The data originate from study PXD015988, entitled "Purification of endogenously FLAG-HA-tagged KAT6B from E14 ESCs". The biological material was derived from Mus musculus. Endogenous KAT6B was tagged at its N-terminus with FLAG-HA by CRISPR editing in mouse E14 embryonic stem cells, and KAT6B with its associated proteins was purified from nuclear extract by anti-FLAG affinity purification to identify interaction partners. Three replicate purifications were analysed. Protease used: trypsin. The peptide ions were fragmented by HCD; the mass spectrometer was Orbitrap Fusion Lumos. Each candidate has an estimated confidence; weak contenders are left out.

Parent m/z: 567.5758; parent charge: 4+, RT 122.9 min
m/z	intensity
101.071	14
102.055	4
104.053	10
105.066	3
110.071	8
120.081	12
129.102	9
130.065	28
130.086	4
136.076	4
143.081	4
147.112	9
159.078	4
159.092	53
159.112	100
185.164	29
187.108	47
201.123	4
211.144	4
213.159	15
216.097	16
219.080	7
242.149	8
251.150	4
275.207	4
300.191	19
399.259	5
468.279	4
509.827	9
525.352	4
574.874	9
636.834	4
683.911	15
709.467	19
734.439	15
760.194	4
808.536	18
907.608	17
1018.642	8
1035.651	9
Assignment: SVIVSQWTSMLQVVALHLKK
Match confidence: confident, 99%
PTMs: none; Calculated mass: 2266.2871 Da; Matched intensity: 87%; Cleavages seen: 13 of 19; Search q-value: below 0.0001; Measured neutral mass: 2266.274 Da
Matched peaks:
101.071	14	imm(Q)
102.055	4	unassigned
104.053	10	imm(M)
105.066	3	unassigned
110.071	8	imm(H)
120.081	12	unassigned
129.102	9	y1-H2O+
130.065	28	unassigned
130.086	4	y1-NH3+
136.076	4	unassigned
143.081	4	unassigned
147.112	9	y1+
159.078	4	unassigned
159.092	53	imm(W)
159.112	100	a2+
185.164	29	internal-VI-CO
187.108	47	b2+
201.123	4	unassigned
211.144	4	unassigned
213.159	15	internal-VI
216.097	16	internal-SQ
219.080	7	internal-SM
242.149	8	internal-LQ
251.150	4	internal-LH
275.207	4	y2+
300.191	19	b3+
399.259	5	b4+
468.279	4	b5-H2O+
509.827	9	y9-NH3++
525.352	4	y4+
574.874	9	y10++
636.834	4	unassigned
683.911	15	y12++
709.467	19	y6+
734.439	15	y13++
760.194	4	unassigned
808.536	18	y7+
907.608	17	y8+
1018.642	8	y9-NH3+
1035.651	9	y9+